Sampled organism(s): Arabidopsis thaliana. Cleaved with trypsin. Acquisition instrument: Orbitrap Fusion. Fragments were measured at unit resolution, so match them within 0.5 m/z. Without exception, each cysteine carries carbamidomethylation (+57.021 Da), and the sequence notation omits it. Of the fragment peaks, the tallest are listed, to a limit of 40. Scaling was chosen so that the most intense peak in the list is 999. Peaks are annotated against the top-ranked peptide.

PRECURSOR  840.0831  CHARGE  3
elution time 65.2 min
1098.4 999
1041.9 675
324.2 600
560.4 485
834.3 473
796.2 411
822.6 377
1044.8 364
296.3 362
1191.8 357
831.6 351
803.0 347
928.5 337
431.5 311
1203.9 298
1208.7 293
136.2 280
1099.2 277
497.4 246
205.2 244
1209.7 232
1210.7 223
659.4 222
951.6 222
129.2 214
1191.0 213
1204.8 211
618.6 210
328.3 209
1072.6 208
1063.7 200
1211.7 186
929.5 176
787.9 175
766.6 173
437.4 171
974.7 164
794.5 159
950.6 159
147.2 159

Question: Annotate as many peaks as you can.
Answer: 147.2 y1 +K, 431.5 y4 +VGK, 766.6 y7 +GYD, 974.7 y9 +HA, 1208.7 y11 +FS, 796.2 y14++ +PWV, 1041.9 y18++, 1098.4 y19++ +I, 1191.0 y20++ +W, 794.5 y20+++, 324.2 b2 +HW, 437.4 b3 +I, 928.5 b7, 1044.8 b17++, 129.2 y1-H2O, 296.3 a2, 834.3 prec-H2O+++, 136.2 imm. Y, 929.5 b7 iso1, 1209.7 y11 iso1

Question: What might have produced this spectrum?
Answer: HWITFNEPWVFSHAGYDVGKK (99%)

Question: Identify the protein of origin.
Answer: Beta-glucosidase 23 (BGLU23, Q9SR37), residues 197 to 217; the same sequence is also encoded elsewhere (other genes: 2).